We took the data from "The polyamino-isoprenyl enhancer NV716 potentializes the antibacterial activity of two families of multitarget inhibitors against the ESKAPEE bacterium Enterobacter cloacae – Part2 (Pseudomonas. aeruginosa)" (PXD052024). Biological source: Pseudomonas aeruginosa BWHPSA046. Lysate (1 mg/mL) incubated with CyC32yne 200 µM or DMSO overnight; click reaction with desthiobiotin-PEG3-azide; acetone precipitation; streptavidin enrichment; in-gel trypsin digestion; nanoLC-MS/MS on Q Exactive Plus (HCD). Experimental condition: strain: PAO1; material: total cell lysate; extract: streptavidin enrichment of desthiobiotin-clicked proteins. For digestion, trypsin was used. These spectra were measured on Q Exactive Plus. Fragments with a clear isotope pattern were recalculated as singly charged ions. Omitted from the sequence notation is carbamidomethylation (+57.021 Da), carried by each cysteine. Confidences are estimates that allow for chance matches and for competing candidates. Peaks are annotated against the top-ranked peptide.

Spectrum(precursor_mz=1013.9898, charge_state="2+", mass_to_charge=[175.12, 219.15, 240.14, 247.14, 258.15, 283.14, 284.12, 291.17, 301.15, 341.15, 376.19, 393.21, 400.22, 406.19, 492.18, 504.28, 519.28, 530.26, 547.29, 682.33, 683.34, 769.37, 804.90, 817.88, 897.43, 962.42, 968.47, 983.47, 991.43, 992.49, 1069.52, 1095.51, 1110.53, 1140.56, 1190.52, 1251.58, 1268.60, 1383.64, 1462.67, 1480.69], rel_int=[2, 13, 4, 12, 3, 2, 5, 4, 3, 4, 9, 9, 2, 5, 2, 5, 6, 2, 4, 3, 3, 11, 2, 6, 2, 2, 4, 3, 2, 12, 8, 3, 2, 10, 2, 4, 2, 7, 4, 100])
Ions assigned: y(3) +SGK at 291.17; y(4) +D at 406.19; y(5) +L at 519.28; y(6) +Y at 682.33; y(7) +S at 769.37; y(8) +Q at 897.43; y(9) +A at 968.47; y(10) +T at 1069.52; y(11) +A at 1140.56; y(12) +Q at 1268.60; y(13) +D at 1383.64; y(14) +P at 1480.69; b(2) +FV at 247.14; b(3) +E at 376.19; b(4) +K(+43.01) at 547.29; b(9)++ at 530.26; y(12)-NH3 at 1251.58; y(14)-H2O at 1462.67; y(15)-NH3++ at 817.88; a(2) at 219.15; int(EK(+43.01)-H2O) at 283.14; int(EK(+43.01)) at 301.15; int(PDQ) at 341.15; int(VEK(+43.01)) at 400.22
Potential peptides:
1. FVEK(+43.01)PDQATAQSYLDSGK (90%)
Modified residues: carbamylation on K4
Molecular formula: C88H135N23O32
Mass error: +0.3 ppm
Intensity explained: 79%
Bonds covered: 14 of 17
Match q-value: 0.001
Measured neutral mass: 2025.965 Da